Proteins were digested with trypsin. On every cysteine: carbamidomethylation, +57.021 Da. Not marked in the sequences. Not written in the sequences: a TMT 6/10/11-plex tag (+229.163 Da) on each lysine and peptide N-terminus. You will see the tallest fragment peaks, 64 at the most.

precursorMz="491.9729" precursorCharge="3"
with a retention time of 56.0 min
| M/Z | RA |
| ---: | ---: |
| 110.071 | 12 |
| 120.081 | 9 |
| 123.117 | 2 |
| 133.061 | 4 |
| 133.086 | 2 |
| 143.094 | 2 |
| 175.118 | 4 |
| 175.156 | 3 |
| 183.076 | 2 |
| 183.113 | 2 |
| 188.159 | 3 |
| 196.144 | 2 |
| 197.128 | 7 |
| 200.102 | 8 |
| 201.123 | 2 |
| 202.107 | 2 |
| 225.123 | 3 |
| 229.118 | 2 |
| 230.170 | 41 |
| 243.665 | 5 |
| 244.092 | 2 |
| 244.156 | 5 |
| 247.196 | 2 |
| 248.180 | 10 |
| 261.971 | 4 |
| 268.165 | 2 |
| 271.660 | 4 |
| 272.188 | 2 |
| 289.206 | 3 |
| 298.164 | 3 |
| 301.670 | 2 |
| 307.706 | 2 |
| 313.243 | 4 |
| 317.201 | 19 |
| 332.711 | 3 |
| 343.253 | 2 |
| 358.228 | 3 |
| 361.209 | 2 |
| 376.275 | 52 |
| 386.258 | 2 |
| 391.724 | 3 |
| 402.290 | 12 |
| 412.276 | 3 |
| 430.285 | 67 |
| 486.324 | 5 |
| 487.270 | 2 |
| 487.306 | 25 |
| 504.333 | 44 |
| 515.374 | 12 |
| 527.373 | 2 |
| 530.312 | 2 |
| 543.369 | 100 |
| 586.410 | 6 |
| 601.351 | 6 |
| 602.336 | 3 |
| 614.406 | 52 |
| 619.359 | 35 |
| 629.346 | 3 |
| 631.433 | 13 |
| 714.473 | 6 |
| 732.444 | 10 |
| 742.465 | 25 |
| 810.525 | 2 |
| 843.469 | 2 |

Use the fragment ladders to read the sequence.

The precursor is at m/z 491.9729, its charge is 3+, and its neutral mass is 1472.897 Da.

For the y series, read from the C-terminus and start from water plus a proton (19.018):
y1 376.275: +357.257 = K(+229.16)
y2 504.333: +128.058 = Q
y3 619.359: +115.026 = D
y4 732.444: +113.085 = L/I
From: last y ion; to: whole peptide (MH+); difference: 741.46 = residues not identified by this step

b fragments, read from the N-terminus, starting with one proton (1.007):
b1 317.201: +316.194 = S with the terminal +229.16
b2 430.285: +113.084 = L/I
b3 543.369: +113.084 = L/I
b4 614.406: +71.037 = A
b5 742.465: +128.059 = Q

The matched peptide is SLLAQLDQK, calculated mass 1472.897 Da. These steps cannot tell L from I.

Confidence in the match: 0.99
Peak assignments: 200.102 -> internal AQ, 201.123 -> internal LD-CO, 229.118 -> internal LD, 230.170 -> whole tag, 244.092 -> internal DQ, 244.156 -> y2-NH3++, 289.206 -> a1+, 301.670 -> y3-NH3++, 317.201 -> b1+, 376.275 -> y1+, 402.290 -> a2+, 412.276 -> b2-H2O+, 430.285 -> b2+, 486.324 -> y2-H2O+, 487.306 -> y2-NH3+, 504.333 -> y2+, 515.374 -> a3+, 543.369 -> b3+, 586.410 -> a4+, 601.351 -> y3-H2O+, 602.336 -> y3-NH3+, 614.406 -> b4+, 619.359 -> y3+, 714.473 -> a5+, 732.444 -> y4+, 742.465 -> b5+, 843.469 -> y5-NH3+